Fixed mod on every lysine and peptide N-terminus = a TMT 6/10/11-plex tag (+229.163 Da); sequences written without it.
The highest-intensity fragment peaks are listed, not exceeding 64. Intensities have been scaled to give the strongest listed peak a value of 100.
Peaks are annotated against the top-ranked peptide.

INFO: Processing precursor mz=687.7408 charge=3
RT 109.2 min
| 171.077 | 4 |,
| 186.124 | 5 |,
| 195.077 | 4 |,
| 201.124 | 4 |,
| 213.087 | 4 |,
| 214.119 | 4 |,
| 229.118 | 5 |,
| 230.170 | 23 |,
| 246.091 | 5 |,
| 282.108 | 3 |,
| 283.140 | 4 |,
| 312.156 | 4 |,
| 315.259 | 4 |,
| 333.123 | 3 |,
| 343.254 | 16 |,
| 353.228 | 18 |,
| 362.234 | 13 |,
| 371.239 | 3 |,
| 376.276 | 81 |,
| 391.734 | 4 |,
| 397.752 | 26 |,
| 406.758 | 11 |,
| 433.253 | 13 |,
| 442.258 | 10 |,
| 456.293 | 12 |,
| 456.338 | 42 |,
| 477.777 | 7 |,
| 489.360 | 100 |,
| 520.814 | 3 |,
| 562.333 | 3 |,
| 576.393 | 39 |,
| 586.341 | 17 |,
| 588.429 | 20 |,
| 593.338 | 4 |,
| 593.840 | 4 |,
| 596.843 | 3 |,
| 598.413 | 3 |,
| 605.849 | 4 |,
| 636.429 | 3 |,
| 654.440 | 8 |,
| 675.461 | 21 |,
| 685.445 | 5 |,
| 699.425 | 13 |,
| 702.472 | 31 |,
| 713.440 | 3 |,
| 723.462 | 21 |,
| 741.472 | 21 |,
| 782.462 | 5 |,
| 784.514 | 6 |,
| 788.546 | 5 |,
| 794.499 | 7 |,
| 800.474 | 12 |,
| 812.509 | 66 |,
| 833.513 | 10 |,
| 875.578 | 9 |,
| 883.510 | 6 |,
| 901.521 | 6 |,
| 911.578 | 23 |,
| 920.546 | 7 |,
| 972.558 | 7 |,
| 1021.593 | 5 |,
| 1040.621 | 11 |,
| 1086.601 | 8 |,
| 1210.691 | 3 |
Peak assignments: 376.276 is y1 +K; 489.360 is y2 +I; 588.429 is y3 +V; 702.472 is y4 +N; 833.513 is y5 +M; 920.546 is y6 +S; 1021.593 is y7 +T; 343.254 is b1 +I; 456.338 is b2 +I; 654.440 is b4 +PT; 741.472 is b5 +S; 812.509 is b6 +A; 911.578 is b7 +V; 1040.621 is b8 +E; 685.445 is y4-NH3; 636.429 is b4-H2O; 723.462 is b5-H2O; 794.499 is b6-H2O; 1210.691 is b10-H2O; 315.259 is a1; 784.514 is a6; 186.124 is int NV-CO; 201.124 is int VE-CO; 214.119 is int NV; 229.118 is int VE; 246.091 is int MN; 333.123 is int SMN; 230.170 is whole tag
Putative IDs:
- IIPTSAVETSMNVIK	very strong, 99%
Elemental formula: C86[13C]8H163N19[15N]2O27S
Precursor mass error: +2.4 ppm
Matched intensity: 63%
Cleavages seen: 13 of 14
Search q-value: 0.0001
Species: Drosophila melanogaster
Precursor neutral mass: 2060.201 Da
Order not shown by the fragments: P3-T4
Probable co-eluting peptide: INELTTANVSLVSIK (3+), giving 576.393 is y3; 586.341 is b3; 675.461 is y4; 699.425 is b4; 788.546 is y5; 800.474 is b5; 875.578 is y6; 901.521 is b6; 972.558 is b7; 1086.601 is b8

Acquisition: The analysed material came from Drosophila melanogaster. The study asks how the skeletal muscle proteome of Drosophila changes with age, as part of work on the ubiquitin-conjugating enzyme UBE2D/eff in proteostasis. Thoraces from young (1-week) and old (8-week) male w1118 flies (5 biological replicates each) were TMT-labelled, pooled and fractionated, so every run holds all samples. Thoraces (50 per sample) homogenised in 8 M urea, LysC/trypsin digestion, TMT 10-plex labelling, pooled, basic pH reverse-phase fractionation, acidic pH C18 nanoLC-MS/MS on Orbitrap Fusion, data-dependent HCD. Sample conditions: run type: fraction series; strain: w1118; material: thorax (skeletal muscle), male; mixed conditions: age 1 week and 8 weeks; fraction: 6. The protease here was trypsin. Data were collected with HCD fragmentation on Orbitrap Fusion.